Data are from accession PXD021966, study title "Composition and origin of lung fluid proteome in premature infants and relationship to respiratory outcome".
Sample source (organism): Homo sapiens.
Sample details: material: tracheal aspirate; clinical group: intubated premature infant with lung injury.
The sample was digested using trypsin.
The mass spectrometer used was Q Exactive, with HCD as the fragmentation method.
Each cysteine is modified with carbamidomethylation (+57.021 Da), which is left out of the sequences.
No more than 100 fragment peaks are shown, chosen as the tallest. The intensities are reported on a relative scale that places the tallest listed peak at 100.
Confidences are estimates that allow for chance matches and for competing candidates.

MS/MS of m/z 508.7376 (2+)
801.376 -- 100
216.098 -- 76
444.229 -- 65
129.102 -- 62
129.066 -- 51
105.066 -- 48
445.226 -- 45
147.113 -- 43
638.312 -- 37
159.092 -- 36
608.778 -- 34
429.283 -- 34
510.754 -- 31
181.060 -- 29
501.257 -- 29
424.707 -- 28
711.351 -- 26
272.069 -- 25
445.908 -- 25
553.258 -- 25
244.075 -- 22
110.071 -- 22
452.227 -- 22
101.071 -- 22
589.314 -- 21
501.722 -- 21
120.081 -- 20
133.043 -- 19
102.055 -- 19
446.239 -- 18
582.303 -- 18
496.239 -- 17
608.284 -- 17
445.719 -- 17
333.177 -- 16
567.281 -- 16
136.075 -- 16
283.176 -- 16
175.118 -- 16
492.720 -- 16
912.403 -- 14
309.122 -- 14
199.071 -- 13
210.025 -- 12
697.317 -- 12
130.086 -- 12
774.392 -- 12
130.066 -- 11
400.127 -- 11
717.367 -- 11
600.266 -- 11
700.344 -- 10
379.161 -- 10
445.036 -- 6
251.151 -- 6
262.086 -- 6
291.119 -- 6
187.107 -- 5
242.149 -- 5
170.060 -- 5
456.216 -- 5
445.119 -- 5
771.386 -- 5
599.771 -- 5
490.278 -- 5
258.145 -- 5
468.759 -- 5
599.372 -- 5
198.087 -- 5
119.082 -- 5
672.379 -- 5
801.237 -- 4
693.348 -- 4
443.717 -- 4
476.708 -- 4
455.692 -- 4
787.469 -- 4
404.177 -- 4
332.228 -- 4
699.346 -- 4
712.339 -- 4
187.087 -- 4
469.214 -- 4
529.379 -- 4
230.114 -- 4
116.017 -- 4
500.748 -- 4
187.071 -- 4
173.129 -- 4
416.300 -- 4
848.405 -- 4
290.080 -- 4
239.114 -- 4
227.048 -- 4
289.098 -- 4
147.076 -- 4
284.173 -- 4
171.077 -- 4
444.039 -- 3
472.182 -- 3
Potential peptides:
- SQYAAYGEK [99%]
Molecular formula: C45H65N11O16
Matched intensity: 31%
Backbone bonds with an ion: 6 of 8
Stretches of unproven order: S1-Q2, G7-E8
Ions assigned: 801.38: y7; 216.10: b2; 129.10: y1-H2O; 147.11: y1; 638.31: y6; 101.07: imm(Q); 102.06: imm(E); 496.24: y4; 333.18: y3; 567.28: y5; 136.08: imm(Y); 912.40: y8-NH3; 199.07: b2-NH3; 130.09: y1-NH3; 379.16: b3; 456.22: y8-H2O^2; 258.15: y2-H2O; 198.09: b2-H2O